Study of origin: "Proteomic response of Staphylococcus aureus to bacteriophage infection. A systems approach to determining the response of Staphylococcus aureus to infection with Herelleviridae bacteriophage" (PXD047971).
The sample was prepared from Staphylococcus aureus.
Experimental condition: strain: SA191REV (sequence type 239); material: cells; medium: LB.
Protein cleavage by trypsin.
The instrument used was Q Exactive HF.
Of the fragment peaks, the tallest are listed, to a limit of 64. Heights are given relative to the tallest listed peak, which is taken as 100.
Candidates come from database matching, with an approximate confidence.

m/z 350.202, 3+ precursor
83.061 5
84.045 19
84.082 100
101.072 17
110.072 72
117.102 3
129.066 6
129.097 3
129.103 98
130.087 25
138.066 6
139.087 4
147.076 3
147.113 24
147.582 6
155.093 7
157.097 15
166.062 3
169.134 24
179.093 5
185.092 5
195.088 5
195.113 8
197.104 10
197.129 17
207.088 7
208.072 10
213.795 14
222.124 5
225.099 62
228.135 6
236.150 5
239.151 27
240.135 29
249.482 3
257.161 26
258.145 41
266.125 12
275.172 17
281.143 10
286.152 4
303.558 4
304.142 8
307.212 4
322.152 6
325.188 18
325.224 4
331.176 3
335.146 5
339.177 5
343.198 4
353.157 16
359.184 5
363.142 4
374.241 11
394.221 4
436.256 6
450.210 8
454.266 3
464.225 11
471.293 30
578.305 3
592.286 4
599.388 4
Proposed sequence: PSHQKPVQK [99%]
PTMs: none; Molecular formula: C46H77N15O13; Theoretical neutral mass: 1047.5825 Da; Explained intensity: 63%; Backbone bonds with an ion: 7 of 8; Precursor neutral mass: 1047.584 Da; Stretches of unproven order: P1-S2
Labelled peaks: immonium Q-NH3 at 84.05, immonium K-NH3 at 84.08, immonium Q at 101.07, immonium H at 110.07, y_1-H2O at 129.10, y_1-NH3 at 130.09, y_1 at 147.11, a_2 at 157.10, b_2 at 185.09, y_4(2+) at 236.15, y_2-H2O at 257.16, y_2-NH3 at 258.15, y_2 at 275.17, b_5-NH3(2+) at 281.14, b_3-H2O at 304.14, b_3 at 322.15, internal PVQ at 325.19, internal KPV at 325.22, internal SHQ-H2O at 335.15, internal SHQ at 353.16, y_3 at 374.24, internal HQK at 394.22, b_4 at 450.21, y_4-NH3 at 454.27, y_4 at 471.29, b_5 at 578.31, y_5 at 599.39